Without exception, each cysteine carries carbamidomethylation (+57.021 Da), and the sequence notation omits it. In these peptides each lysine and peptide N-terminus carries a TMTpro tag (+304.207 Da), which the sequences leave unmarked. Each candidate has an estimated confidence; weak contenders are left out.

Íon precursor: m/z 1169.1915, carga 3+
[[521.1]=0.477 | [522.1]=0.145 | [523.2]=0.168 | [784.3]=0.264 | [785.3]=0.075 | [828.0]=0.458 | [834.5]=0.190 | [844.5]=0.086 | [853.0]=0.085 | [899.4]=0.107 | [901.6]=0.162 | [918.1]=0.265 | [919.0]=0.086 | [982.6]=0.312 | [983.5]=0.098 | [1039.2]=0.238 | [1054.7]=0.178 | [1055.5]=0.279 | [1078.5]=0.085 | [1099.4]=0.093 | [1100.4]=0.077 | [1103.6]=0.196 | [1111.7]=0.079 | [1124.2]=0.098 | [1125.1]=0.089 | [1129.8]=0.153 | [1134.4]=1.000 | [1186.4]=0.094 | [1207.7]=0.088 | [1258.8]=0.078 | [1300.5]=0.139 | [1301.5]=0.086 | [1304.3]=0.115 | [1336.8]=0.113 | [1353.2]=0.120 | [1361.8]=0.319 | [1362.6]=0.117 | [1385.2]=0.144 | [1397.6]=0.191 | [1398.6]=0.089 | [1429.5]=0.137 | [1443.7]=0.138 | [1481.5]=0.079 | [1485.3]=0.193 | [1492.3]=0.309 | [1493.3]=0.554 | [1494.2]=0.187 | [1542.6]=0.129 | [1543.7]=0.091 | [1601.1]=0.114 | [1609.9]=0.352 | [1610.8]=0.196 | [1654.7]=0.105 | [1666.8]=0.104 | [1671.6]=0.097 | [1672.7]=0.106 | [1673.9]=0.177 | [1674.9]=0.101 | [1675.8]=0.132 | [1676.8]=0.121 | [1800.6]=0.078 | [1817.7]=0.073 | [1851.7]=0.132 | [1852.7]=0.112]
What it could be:
1. AFPVDMLENCSHEELENSAEDYMSDLR	very high
PTMs: only the fixed ones; Error: +2.4 ppm; Intensity explained: 43%; Bond coverage: 15 of 26; Source protein: Soluble lamin-associated protein of 75 kDa (FAM169A, Q9Y6X4); Observed mass: 3504.553 Da; Order not shown by the fragments: A1-F2, P3-D5, M6-L7, N9-C10, S11-H12, A19-E20, Y22-D25, L26-R27
Fragment ions:
- 784.3: y6
- 899.4: y7
- 1099.4: y9
- 1186.4: y10
- 1300.5: y11
- 1429.5: y12
- 1542.6: y13
- 1671.6: y14
- 1800.6: y15
- 1336.8: y22^2
- 1492.3: y25^2
- 523.2: b2
- 834.5: b5
- 1078.5: b7
- 1207.7: b8
- 1481.5: b10
- 918.1: b13^2
- 982.6: b14^2
- 1039.2: b15^2
- 1103.6: b16^2
- 1304.3: b20^2
- 1361.8: b21^2
- 1609.9: b25^2
- 1654.7: y14-17
- 1385.2: y23-18^2
- 1817.7: b13-17
- 785.3: y6 13C
- 1100.4: y9 13C
- 1301.5: y11 13C
- 1543.7: y13 13C
- 1672.7: y14 13C

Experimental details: Derived from Homo sapiens. Sample conditions: material: retina (macular punch inferior to fovea); mixed in multiplex: post-mortem interval 12 h and 18 h, 7 donors; fraction: high pH fraction 21% acetonitrile. Enzyme used for proteolysis: trypsin. MS/MS on Orbitrap Eclipse, fragmentation by CID. Fragment tolerance: 0.5 m/z.